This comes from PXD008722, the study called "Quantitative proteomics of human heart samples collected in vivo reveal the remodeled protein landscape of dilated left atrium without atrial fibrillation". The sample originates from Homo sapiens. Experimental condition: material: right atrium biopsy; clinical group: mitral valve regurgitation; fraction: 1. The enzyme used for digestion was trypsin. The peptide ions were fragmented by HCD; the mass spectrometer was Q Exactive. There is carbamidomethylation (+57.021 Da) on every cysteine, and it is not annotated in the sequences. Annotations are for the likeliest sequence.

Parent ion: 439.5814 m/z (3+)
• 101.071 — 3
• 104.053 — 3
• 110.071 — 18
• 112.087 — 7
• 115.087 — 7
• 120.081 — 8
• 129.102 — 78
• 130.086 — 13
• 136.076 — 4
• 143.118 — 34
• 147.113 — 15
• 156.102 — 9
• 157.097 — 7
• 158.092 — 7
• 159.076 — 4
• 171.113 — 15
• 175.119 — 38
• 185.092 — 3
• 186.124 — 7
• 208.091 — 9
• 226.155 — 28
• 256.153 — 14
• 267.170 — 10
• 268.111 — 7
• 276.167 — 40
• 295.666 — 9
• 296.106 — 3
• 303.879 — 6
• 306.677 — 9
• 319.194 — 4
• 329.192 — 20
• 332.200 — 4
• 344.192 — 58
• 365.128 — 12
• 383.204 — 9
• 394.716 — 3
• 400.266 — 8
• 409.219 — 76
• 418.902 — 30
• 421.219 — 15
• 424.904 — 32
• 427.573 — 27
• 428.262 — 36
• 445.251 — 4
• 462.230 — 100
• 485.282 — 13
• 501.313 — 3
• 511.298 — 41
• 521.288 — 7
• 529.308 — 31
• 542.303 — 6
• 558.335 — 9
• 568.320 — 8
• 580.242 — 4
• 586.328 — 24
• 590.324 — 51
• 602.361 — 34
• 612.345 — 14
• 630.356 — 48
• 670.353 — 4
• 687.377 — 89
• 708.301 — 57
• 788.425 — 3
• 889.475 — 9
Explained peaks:
y1 175.119
y2 276.167
y4 462.230
y5 590.324
y5^2 295.666
y6 687.377
y6^2 344.192
y7 788.425
y7^2 394.716
y8 889.475
b3 329.192
b4 428.262
b5 529.308
b6 630.356
b10^2 521.288
y1-NH3 158.092
y6-NH3 670.353
b5-H2O 511.298
b5-H2O^2 256.153
b6-H2O 612.345
b6-H2O^2 306.677
a4 400.266
a5 501.313
a6 602.361
internal-AV-CO 143.118
internal-AV 171.113
internal-KG 186.124
internal-PK 226.155
R-NH3 immonium 112.087
Proposed peptide: RTAVTTPKGETR - 99%
Modified residues: none; Calculated mass: 1315.7208 Da; Precursor error: +1.2 ppm; Backbone bonds with an ion: 8 of 11; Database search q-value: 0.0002; Source protein: Active breakpoint cluster region-related protein (ABR, Q12979); Taxon: Homo sapiens; Observed mass: 1315.722 Da; Order not fixed by the main ion series: R1-A3, G9-E10